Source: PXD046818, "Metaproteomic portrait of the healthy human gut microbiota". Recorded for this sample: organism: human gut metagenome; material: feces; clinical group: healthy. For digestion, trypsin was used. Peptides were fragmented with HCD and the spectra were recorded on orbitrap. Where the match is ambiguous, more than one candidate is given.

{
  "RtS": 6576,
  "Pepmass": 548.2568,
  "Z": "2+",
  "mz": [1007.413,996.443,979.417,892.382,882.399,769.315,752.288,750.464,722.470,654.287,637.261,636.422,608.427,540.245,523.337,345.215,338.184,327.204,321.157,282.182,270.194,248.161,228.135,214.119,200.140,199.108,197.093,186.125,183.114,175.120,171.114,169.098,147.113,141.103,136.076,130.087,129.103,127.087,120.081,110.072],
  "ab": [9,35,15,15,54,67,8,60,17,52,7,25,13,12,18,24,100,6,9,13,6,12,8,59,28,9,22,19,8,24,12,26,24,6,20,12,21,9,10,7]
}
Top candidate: VNLDNSDYR [99%]
Modifications: none
Matched intensity: 61%
Bond coverage: 7 of 8
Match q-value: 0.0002
Precursor neutral mass: 1094.499 Da
Order not fixed by the main ion series: S6-D7
Peaks accounted for: 136.076 (Y immonium), 175.120 (y(1)), 186.125 (a(2)), 197.093 (b(2)-NH3), 200.140 (int. NL-CO), 214.119 (b(2)), 228.135 (int. NL), 321.157 (y(2)-NH3), 327.204 (b(3)), 338.184 (y(2)), 540.245 (y(4)), 637.261 (y(5)-NH3), 654.287 (y(5)), 752.288 (y(6)-NH3), 769.315 (y(6)), 882.399 (y(7)), 979.417 (y(8)-NH3), 996.443 (y(8))